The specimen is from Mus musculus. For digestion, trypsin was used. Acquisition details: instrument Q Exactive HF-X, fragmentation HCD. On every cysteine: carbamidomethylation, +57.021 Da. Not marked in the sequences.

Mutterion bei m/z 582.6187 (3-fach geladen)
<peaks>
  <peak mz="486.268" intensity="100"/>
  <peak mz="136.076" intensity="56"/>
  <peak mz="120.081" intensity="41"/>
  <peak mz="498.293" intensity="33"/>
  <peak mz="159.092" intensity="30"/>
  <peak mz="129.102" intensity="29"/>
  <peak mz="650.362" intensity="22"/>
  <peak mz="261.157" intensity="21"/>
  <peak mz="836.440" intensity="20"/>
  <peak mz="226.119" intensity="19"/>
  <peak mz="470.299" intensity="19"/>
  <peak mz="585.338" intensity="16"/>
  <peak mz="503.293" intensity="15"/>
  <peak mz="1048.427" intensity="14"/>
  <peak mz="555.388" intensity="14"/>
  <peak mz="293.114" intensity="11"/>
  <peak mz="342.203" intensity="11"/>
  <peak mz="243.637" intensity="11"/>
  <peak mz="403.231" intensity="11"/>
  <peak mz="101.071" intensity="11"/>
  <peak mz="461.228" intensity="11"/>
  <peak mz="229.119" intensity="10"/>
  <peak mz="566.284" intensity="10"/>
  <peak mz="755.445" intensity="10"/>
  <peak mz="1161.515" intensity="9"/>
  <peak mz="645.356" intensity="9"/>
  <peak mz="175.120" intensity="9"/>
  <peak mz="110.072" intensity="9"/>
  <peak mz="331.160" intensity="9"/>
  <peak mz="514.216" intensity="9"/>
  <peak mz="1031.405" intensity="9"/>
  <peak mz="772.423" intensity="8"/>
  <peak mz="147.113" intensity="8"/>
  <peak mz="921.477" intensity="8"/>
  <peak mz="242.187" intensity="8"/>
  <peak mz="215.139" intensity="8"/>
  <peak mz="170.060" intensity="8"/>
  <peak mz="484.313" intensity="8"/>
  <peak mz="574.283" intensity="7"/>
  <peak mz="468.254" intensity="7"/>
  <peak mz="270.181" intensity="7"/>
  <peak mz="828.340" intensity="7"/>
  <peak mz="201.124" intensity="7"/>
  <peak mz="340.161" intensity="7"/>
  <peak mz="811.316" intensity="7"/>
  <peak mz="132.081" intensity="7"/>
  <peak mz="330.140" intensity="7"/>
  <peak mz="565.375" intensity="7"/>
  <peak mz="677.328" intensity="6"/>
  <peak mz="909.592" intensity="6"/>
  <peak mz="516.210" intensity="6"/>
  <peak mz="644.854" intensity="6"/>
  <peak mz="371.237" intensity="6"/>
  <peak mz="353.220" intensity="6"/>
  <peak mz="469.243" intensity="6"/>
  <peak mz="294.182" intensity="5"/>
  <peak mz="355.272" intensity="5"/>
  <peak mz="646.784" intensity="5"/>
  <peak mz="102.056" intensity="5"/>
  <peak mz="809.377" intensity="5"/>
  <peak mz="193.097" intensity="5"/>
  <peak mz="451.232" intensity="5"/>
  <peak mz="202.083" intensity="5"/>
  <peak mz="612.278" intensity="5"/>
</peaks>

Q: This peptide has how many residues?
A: 14 residues in total.

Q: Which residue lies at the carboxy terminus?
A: Lysine (K)

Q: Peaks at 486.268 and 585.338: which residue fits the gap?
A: The gap is 99.070, which matches valine (V), residue mass 99.068.

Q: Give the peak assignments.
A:
* 147.113 = y1+ +K
* 261.157 = y2+ +N
* 486.268 = y4+ +PQ
* 243.637 = y4++
* 585.338 = y5+ +V
* 755.445 = y7+ +GL
* 828.340 = b6+
* 1048.427 = b8+ +YG
* 1161.515 = b9+ +L
* 129.102 = y1-H2O+
* 468.254 = y4-H2O+
* 469.243 = y4-NH3+
* 811.316 = b6-NH3+
* 1031.405 = b8-NH3+
* 516.210 = b8-NH3++
* 226.119 = internal PQ
* 270.181 = internal GLV
* 340.161 = internal PQN
* 101.071 = imm. Q
* 102.056 = imm. E
* 110.072 = imm. H
* 120.081 = imm. F
* 136.076 = imm. Y
* 159.092 = imm. W

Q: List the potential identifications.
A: WFNHENYGLVPQNK
How sure: 99%
Close rivals: nothing close

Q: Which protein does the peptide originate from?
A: Dimethylaniline monooxygenase [N-oxide-forming] 2 (Fmo2, Q8K2I3), residues 263 to 276.

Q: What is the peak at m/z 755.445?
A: At m/z 755.445 the ion is y7+, which denotes the last 7 residues (GLVPQNK), charge 1+.